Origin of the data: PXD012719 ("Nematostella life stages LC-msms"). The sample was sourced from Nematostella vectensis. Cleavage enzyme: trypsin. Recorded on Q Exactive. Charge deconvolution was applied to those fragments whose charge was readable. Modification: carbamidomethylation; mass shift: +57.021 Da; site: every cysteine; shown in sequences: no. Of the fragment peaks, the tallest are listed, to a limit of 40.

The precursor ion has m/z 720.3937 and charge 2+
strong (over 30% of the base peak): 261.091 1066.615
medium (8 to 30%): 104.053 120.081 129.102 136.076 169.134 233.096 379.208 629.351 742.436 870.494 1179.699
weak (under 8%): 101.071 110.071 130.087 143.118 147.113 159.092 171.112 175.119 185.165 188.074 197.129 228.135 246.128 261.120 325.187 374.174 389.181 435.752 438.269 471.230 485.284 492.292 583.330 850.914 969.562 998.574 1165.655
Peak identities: 1066.615 is y9 | 261.091 is b2 | 1179.699 is y10 | 629.351 is y5 | 233.096 is a2 | 870.494 is y7 | 120.081 is immonium F | 742.436 is y6 | 169.134 is internal-PV-28 | 104.053 is immonium M | 379.208 is y3 | 110.071 is immonium H | 197.129 is internal-PV | 325.187 is internal-PVQ | 175.119 is y1 | 438.269 is internal-LPVQ | 101.071 is immonium Q | 171.112 is internal-LG | 374.174 is b3 | 143.118 is internal-LG-28 | 492.292 is y4 | 969.562 is y8 | 435.752 is y7^2 | 485.284 is y8^2 | 228.135 is internal-VQ | 471.230 is b4
Sequences that fit: {"MELPVQLHLGFR": "99%"}
Mods: none | Molecular formula: C66H106N18O16S | Calculated mass: 1438.7755 Da | Precursor error: -1.8 ppm | Backbone bonds with an ion: 9 of 11 | From protein: E1 ubiquitin-activating enzyme (NEMVEDRAFT_v1g168765, A7SBV9) | Organism: Nematostella vectensis | Precursor neutral mass: 1438.773 Da